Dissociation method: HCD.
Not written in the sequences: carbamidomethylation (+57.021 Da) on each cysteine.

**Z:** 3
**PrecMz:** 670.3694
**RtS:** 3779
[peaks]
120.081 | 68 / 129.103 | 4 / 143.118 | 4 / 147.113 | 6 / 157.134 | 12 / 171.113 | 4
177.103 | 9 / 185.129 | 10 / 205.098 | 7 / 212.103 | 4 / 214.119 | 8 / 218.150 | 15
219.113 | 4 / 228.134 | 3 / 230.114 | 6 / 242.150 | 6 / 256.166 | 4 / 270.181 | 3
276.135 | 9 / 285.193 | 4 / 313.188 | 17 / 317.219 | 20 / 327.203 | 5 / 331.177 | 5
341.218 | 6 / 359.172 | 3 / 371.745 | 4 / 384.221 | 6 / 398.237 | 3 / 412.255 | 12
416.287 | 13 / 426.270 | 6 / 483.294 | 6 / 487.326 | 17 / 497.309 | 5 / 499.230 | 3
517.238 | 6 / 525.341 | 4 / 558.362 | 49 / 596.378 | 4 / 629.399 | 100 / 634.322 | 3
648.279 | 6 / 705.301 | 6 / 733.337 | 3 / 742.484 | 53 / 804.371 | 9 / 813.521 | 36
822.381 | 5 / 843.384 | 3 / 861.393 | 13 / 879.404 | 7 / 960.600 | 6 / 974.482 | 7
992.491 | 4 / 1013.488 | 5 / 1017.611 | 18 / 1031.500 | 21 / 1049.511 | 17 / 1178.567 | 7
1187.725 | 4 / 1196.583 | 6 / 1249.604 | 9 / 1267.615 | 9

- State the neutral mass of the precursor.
  Neutral mass: 2008.086 Da; formula: (m/z − 1.00728) × 3.

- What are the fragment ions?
  147.113 y1 +K, 218.150 y2 +A, 317.219 y3 +V, 416.287 y4 +V, 487.326 y5 +A, 558.362 y6 +A, 629.399 y7 +A, 742.484 y8 +I, 371.745 y8(2+), 813.521 y9 +A, 1017.611 y11 +GF, 1187.725 y13 +GL, 230.114 b3 +AGT, 822.381 b9, 879.404 b10 +G, 992.491 b11 +L, 1049.511 b12 +G, 1196.583 b13 +F, 1267.615 b14 +A, 129.103 y1-H2O, 212.103 b3-H2O, 359.172 b4-H2O, 517.238 b6-H2O, 648.279 b7-H2O, 705.301 b8-H2O, 804.371 b9-H2O, 861.393 b10-H2O, 974.482 b11-H2O, 1031.500 b12-H2O, 1178.567 b13-H2O, 1249.604 b14-H2O, 143.118 int(GL-CO), 157.134 int(AI-CO), 171.113 int(GL), 177.103 int(FG-CO), 185.129 int(AI), 205.098 int(FG), 214.119 int(GVG), 219.113 int(FA), 228.134 int(GLG), 242.150 int(AAV), 256.166 int(AIA), 270.181 int(VGL), 276.135 int(GFA), 313.188 int(AAAV), 327.203 int(GVGL), 341.218 int(AAVV), 120.081 imm. F

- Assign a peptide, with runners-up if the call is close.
  1. AGTFGTMGVGLGFAIAAAVVAK (confidence 99%)